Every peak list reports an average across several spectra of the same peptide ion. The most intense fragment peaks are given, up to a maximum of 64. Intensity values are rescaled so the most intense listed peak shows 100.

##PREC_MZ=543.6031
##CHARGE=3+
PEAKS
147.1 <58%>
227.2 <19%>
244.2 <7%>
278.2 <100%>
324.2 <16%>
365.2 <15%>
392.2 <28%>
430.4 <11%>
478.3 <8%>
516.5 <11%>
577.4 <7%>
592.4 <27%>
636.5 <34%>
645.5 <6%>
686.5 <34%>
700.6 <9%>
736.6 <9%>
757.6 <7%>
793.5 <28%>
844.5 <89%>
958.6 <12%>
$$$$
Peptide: EQTSILLHANEDMK, probability 0.90
Bonds covered: 5 of 13
Assigned peaks:
147.1: y1
278.2: y2
592.4: y10^2+
686.5: y12^2+
757.6: a7
844.5: y7

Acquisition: The sample analysed here came from Zea mays. Frag. method: HCD. Expect fragment mass errors of up to 0.5 m/z.